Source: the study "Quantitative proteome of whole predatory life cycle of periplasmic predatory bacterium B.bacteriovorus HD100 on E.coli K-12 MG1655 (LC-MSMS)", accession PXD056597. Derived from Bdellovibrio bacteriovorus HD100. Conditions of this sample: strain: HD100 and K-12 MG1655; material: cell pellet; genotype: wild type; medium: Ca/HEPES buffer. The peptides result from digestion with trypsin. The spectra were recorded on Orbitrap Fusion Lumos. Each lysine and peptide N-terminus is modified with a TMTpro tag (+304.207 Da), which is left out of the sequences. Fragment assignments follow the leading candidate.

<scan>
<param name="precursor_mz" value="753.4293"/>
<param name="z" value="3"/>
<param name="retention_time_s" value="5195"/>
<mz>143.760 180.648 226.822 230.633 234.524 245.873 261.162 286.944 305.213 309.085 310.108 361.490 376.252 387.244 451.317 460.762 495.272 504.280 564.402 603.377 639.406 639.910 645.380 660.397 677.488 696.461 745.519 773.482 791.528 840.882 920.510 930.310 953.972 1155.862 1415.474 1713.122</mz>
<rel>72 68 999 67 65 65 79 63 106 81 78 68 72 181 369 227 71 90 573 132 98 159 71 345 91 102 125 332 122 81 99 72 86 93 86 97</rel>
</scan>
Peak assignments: 451.317 y1 +K; 564.402 y2 +L; 677.488 y3 +I; 791.528 y4 +N; 376.252 b1 +A; 603.377 b4 +VGA; 660.397 b5 +G; 773.482 b6 +I; 920.510 b7 +M[+15.9949]; 305.213 intact tag
Shortlist:
  AVGAGIM[+15.9949]SMSLENILK [99%]
Theoretical neutral mass: 2257.2671 Da
Cleavages seen: 9 of 15
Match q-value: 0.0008